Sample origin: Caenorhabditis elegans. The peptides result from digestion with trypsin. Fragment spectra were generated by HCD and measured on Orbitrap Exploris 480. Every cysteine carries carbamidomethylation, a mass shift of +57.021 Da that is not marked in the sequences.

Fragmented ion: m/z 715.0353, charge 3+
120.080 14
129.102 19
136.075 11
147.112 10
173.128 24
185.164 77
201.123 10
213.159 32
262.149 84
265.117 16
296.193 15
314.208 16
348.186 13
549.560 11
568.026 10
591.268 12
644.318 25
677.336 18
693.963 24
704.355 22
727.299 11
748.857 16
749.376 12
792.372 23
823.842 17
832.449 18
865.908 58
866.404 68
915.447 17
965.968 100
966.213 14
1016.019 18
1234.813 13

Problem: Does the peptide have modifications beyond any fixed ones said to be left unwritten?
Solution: No, none to report.

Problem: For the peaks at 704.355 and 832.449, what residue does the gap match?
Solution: The spacing of 128.094 matches lysine (K), whose residue mass is 128.095.

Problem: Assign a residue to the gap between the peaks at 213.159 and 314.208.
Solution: Gap: 101.049 | Match: threonine (T) | Residue mass: 101.048

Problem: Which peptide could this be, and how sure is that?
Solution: IVTVFSHENFHKLDVDSR
Confidence: 0.99

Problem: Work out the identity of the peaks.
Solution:
965.968 y16++
262.149 y2
185.164 a2
866.404 y14++ 13C
865.908 y14++
213.159 b2
644.318 y16+++
173.128 int. VT-CO
792.372 y13++
704.355 y6
832.449 y7
677.336 y17+++
915.447 y15++
314.208 b3
748.857 y12++
296.193 b3-H2O
120.080 imm(F)
591.268 y5
201.123 int. VT